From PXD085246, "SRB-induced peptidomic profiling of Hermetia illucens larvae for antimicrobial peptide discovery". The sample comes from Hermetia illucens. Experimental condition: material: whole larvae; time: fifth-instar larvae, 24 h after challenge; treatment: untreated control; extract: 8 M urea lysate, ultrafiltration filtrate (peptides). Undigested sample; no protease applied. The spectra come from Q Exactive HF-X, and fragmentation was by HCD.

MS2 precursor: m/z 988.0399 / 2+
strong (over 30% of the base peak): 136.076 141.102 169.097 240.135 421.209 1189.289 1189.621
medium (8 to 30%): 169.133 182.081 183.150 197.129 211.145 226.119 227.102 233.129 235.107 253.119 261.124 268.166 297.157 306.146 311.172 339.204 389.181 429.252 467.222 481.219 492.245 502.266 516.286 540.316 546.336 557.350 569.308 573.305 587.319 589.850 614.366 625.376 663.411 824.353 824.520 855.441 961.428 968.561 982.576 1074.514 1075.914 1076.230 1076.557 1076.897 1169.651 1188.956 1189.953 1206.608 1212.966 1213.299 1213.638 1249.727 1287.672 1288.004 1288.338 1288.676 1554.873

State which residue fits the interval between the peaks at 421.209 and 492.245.
The gap amounts to 71.036; the matching residue is alanine (A) at residue mass 71.037.

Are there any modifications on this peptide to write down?
No reportable modification.

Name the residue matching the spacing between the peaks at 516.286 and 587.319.
Observed difference: 71.033. Matching residue: alanine (A). Residue mass: 71.037.

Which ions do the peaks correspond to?
* 421.209 = y4
* 240.135 = internal AAP
* 136.076 = imm Y
* 268.166 = internal PVA
* 253.119 = y2
* 982.576 = b10
* 1554.873 = b16
* 1249.727 = b13
* 573.305 = internal PVAYAA
* 492.245 = y5
* 311.172 = internal AAPA
* 182.081 = y1
* 587.319 = b6
* 235.107 = y2-H2O
* 502.266 = internal PVAYA
* 429.252 = internal APLF
* 569.308 = b6-H2O
* 589.850 = b12^2
* 339.204 = internal APVA
* 540.316 = b11^2
* 306.146 = y3-H2O
* 516.286 = b5

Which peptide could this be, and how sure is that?
SAPLFAKPVAPVAYAAPAAY
Match probability: 99%